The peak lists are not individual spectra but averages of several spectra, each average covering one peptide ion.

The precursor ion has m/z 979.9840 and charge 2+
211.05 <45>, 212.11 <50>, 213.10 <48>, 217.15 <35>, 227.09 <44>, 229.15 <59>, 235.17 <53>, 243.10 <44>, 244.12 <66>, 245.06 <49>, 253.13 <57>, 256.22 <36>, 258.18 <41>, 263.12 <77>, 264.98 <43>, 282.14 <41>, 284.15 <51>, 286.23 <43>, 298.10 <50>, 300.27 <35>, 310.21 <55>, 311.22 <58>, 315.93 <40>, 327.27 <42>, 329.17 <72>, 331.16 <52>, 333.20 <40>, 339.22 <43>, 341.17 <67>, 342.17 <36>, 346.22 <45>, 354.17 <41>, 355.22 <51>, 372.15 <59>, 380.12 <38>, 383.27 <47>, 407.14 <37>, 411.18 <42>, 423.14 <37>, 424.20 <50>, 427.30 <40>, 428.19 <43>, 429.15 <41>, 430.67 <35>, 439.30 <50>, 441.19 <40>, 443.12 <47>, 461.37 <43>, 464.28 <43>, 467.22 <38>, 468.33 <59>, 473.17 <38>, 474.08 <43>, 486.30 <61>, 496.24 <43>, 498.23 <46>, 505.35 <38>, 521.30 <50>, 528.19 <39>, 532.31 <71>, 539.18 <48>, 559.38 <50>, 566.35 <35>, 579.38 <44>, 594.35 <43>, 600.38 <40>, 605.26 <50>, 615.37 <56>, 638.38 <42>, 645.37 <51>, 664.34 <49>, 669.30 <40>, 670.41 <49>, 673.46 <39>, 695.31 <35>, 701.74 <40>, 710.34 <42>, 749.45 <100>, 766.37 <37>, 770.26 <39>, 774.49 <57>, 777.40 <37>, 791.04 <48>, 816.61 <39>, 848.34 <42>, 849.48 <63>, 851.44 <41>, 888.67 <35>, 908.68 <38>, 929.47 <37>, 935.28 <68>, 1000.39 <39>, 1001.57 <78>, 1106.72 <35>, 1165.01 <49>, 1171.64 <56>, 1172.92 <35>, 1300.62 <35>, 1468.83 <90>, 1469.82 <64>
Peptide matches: {"GN(+0.98)GFNPAEGLINELAGAWK": "possible", "GNGFN(+0.98)PAEGLINELAGAWK": "possible"}
Positional isomers that this scan does not fully resolve.
Protein: Bifunctional glutathionylspermidine synthetase/amidase (gss, P0AES0); Protein positions: 356-374
Labelled peaks for the first candidate: 333.20 = y2; 461.37 = y4; 532.31 = y5; 645.37 = y6; 774.49 = y7; 1001.57 = y9; 1171.64 = y11; 1300.62 = y12; 1468.83 = y14; 212.11 = b3-H2O; 473.17 = b5-H2O; 1469.82 = y14 isotope

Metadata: The sample originates from Escherichia coli. MS/MS fragmentation: HCD. Fragment tolerance: 0.5 m/z.